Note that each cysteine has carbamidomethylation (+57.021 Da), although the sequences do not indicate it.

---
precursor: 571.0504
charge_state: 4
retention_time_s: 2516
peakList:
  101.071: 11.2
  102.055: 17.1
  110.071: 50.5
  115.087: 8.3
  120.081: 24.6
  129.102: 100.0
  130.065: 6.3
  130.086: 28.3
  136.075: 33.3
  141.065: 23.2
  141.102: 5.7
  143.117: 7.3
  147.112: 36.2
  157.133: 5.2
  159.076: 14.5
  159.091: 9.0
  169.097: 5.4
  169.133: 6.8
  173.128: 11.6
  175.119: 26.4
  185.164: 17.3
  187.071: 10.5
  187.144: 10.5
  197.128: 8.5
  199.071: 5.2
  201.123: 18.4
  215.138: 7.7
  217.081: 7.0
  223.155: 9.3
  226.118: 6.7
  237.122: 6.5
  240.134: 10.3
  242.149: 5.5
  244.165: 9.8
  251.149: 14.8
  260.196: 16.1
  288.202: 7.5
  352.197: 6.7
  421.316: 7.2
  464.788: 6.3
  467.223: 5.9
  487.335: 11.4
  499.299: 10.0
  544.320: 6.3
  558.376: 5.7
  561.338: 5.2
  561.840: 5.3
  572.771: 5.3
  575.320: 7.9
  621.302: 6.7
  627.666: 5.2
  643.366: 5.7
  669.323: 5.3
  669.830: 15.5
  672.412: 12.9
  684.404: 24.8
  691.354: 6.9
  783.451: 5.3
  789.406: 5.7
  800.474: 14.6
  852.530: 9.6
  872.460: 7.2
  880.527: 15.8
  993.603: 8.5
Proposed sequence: ADTLHLESEDLEKQNAALRK, very high, 99%
PTMs: none; Molecular formula: C96H161N29O35; Theoretical neutral mass: 2280.1710 Da; Matched intensity: 43%; Cleavages seen: 10 of 19; Species: Homo sapiens; Observed mass: 2280.172 Da; Residues whose order the peaks leave open: A1-D2, T3-L4, L6-E9, D10-E12, A17-R19
Fragment ions: {"y1": 147.112, "y4": 487.335, "y5": 558.376, "y6": 672.412, "y7": 800.474, "y8²⁺": 464.788, "y11²⁺": 643.366, "y15²⁺": 872.460, "y16³⁺": 627.666, "b2": 187.071, "y1-H2O": 129.102, "y1-NH3": 130.086, "y7-NH3": 783.451, "a2": 159.076, "internal-TLH": 352.197, "internal-DTLH": 467.223, "immonium Q": 101.071, "immonium E": 102.055, "immonium H": 110.071}

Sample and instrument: The sample comes from Homo sapiens. Conditions of this sample: material: peripheral blood mononuclear cells; treatment: inflammatory stimulation; extract: nuclear proteins; method: Q Exactive LC-MS/MS. Cleavage enzyme: trypsin. Fragmentation method: HCD.